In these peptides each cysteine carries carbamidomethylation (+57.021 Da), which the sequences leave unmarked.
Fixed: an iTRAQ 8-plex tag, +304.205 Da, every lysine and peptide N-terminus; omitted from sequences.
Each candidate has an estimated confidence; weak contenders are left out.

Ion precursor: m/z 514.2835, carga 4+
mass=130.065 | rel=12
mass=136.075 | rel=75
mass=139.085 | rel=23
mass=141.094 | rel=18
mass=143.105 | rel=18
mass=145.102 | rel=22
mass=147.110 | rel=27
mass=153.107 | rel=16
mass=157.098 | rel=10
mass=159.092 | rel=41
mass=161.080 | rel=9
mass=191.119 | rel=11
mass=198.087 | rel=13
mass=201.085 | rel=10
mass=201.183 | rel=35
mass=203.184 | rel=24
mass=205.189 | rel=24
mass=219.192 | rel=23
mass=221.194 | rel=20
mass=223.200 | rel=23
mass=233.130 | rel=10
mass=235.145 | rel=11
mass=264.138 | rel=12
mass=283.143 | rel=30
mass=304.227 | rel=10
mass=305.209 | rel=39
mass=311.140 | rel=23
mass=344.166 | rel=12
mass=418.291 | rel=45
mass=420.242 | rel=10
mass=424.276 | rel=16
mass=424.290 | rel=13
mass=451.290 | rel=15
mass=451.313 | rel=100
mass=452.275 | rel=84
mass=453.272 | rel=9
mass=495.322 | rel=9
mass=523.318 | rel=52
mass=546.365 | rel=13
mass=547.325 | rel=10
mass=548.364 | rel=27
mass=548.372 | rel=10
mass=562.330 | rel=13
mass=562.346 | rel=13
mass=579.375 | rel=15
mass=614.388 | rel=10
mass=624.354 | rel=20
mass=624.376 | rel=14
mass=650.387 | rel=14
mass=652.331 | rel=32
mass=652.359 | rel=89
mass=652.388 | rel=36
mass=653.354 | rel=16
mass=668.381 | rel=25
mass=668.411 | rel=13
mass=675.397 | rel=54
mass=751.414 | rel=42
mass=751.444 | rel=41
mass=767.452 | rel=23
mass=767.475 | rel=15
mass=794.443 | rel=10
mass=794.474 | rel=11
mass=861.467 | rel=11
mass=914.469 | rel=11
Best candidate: FAEVYFAQSQQK [0.99]
Elemental formula: C81[13C]14H144N22[15N]2O26 | Precursor mass error: -2.2 ppm | Share of listed intensity explained: 36% | Source protein: Malectin domain-containing protein (MLEC, A0ABI7YKU8) | Protein positions: 125-136
Identified fragments: 136.075 (imm Y), 305.209 (intact tag), 424.290 (a1), 451.313 (y1), 452.275 (b1), 495.322 (a2), 523.318 (b2), 562.346 (y2-NH3), 579.375 (y2), 624.376 (a3), 652.359 (b3), 751.444 (b4), 794.474 (y4)

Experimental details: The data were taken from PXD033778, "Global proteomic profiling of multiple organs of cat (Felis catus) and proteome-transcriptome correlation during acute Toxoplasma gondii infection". Sampled organism(s): Felis catus. Sample conditions: time: 7 days post-infection. The protease used was trypsin. Tandem mass spectra were obtained on TripleTOF 5600.